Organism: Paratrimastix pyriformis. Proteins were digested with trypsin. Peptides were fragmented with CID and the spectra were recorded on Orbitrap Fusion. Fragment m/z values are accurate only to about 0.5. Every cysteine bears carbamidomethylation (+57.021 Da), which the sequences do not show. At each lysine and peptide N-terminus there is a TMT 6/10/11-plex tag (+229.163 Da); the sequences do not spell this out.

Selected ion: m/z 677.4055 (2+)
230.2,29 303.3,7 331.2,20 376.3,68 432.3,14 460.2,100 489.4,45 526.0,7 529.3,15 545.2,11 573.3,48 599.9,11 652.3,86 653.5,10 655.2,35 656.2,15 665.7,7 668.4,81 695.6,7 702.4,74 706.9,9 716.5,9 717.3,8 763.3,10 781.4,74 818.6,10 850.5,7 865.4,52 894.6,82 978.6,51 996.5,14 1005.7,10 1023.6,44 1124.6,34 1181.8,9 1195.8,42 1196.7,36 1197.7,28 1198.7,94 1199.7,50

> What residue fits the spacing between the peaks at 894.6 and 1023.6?
The observed gap, 129.0, agrees with the residue mass of glutamate (E), 129.0.

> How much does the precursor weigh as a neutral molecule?
1352.796 Da, which is the difference m/z − 1.00728 multiplied by 2.

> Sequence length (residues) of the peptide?
Length: 7 residues.

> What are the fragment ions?
  376.3 y1
  489.4 y2
  652.3 y3
  781.4 y4
  894.6 y5
  1023.6 y6
  331.2 b1
  460.2 b2
  573.3 b3
  702.4 b4
  865.4 b5
  978.6 b6
  303.3 a1
  432.3 a2
  668.4 p-18^2

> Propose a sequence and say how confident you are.
TEIEYLK [very strong, 99%]

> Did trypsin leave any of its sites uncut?
Missed cleavages: none.

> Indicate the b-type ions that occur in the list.
b1, b2, b3, b4, b5 and b6.